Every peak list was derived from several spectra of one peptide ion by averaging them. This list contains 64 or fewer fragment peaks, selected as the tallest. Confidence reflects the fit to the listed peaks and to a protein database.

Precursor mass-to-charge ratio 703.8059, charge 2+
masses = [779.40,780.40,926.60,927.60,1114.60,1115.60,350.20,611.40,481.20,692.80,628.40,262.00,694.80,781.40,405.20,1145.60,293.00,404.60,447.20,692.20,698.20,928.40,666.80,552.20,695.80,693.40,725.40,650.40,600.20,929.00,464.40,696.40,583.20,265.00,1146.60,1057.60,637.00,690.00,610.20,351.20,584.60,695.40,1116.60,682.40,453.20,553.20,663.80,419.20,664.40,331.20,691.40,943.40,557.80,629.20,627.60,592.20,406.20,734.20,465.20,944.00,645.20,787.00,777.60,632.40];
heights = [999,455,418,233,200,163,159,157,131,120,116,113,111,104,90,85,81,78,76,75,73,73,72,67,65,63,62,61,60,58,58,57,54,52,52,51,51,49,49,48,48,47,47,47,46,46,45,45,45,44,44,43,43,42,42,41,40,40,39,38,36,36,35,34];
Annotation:
262.00 y2
464.40 y4
611.40 y5
682.40 y6
779.40 y7
926.60 y8
1057.60 y9
1114.60 y10
293.00 b2
350.20 b3
481.20 b4
628.40 b5
725.40 b6
943.40 b8
1145.60 b10
447.20 y4-NH3
664.40 y6-H2O
610.20 b5-H2O
453.20 a4
694.80 parent-H2O++
351.20 b3 iso1
780.40 y7 iso1
927.60 y8 iso1
1115.60 y10 iso1
1146.60 b10 iso1
Best candidate: YEGMFPAFSDSR - 0.99
Modified residues: none
Chemical formula: C63H87N15O20S
Stretches of unproven order: Y1-E2, S9-D10, S11-R12

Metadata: The specimen is from Danio rerio. Spectra were acquired by CID fragmentation. Fragment m/z values are accurate only to about 0.5.